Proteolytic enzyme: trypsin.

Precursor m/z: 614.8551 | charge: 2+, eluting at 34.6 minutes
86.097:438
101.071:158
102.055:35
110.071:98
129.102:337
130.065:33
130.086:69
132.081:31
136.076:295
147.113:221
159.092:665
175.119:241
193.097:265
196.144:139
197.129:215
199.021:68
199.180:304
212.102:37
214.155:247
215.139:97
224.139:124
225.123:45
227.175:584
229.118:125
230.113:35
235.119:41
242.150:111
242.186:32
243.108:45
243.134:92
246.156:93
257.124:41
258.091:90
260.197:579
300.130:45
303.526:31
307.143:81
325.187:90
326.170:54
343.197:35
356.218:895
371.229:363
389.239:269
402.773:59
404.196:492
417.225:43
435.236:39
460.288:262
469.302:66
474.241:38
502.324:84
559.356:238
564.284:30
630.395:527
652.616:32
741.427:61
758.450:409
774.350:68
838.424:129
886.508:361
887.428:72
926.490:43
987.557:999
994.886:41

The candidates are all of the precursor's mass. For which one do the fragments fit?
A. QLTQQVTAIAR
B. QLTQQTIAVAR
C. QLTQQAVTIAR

Select C (QLTQQAVTIAR).

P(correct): 99%
Identified fragments:
ion	m/z
imm. L/I	86.097
a1	101.071
y1	175.119
a2	214.155
b2-H2O	224.139
b2-NH3	225.123
b2	242.150
y2	246.156
b3-H2O	325.187
b3-NH3	326.170
b3	343.197
y4	460.288
y5	559.356
y6	630.395
y7-NH3	741.427
y7	758.450
y8	886.508
y9	987.557